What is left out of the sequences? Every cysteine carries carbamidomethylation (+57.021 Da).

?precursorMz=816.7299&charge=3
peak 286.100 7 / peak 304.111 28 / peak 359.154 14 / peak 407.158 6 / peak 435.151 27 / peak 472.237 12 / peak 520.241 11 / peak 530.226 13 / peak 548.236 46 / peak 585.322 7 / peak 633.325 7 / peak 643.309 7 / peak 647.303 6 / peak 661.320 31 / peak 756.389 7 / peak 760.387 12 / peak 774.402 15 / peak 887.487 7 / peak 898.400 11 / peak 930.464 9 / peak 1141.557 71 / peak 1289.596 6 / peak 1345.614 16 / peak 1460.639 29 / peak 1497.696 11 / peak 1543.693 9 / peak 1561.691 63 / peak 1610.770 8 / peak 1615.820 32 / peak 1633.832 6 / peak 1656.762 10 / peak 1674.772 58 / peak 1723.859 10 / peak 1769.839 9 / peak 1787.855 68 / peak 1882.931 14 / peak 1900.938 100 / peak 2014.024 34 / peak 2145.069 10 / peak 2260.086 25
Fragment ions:
y8+	930.464
y10+	1141.557
y12+	1345.614
y13+	1460.639
y14+	1561.691
y15+	1674.772
y16+	1787.855
y17+	1900.938
y18+	2014.024
y19+	2145.069
y20+	2260.086
b3+	304.111
b4+	435.151
b5+	548.236
b6+	661.320
b7+	774.402
b8+	887.487
y14-CH4SO+	1497.696
y15-CH4SO+	1610.770
y15-H2O+	1656.762
y16-CH4SO+	1723.859
y16-H2O+	1769.839
y17-H2O+	1882.931
b3-H2O+	286.100
b5-H2O+	530.226
b6-H2O+	643.309
b7-H2O+	756.389
b12-H2O+	1289.596
a4+	407.158
a5+	520.241
a6+	633.325
Sequence: STDMIILLTDGM(+15.99)PNSGEYHLPK
P(correct): 99%
Mods: oxidation on M12; Molecular formula: C106H170N26O36S2; Matched intensity: 87%; Backbone bonds with an ion: 11 of 21; Source protein: Inter-alpha-trypsin inhibitor heavy chain H3 (LOC116035245, A0A8C9YZJ4)

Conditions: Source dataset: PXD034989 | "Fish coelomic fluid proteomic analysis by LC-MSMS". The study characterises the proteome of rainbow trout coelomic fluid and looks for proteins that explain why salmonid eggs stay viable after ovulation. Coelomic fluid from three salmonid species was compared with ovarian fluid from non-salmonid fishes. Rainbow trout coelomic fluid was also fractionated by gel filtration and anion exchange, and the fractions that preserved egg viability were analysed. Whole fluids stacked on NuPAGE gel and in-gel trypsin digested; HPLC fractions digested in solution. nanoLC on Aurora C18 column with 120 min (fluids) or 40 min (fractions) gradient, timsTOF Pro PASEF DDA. Protease for the digest: trypsin. MS instrument: timsTOF Pro.